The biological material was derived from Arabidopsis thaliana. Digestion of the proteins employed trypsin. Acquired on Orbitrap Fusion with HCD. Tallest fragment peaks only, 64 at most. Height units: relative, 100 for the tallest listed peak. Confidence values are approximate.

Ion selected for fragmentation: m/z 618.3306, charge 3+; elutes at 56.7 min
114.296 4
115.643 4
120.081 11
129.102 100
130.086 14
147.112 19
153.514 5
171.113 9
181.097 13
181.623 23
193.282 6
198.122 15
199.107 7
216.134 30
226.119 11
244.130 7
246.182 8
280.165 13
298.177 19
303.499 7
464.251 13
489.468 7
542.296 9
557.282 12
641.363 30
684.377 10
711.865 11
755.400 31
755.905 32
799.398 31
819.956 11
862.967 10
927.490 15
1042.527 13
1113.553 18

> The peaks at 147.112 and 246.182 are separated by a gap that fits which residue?
A residue mass of 99.068, that of valine (V), matches the observed gap of 99.070.

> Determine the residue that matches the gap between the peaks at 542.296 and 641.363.
The interval measures 99.067 and matches valine (V), residue mass 99.068.

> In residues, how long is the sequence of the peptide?
Its length is 18 residues.

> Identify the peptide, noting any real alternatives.
GASKPTVVADKDGFFSVK [secure, 99%]

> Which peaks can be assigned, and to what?
129.10 = y1-H2O, 755.91 = y14 2+ 13C, 799.40 = y7, 755.40 = y14 2+, 216.13 = int. SK, 641.36 = b7, 147.11 = y1, 298.18 = int. PTV, 1113.55 = y10, 198.12 = int. SK-H2O, 927.49 = y8, 130.09 = y1-NH3, 181.10 = int. PT-H2O, 1042.53 = y9, 280.17 = int. PTV-H2O, 464.25 = y8 2+, 557.28 = y10 2+, 120.08 = imm. F, 862.97 = y16 2+, 684.38 = y6, 171.11 = int. VA, 542.30 = b6, 246.18 = y2, 199.11 = int. PT, 244.13 = int. DK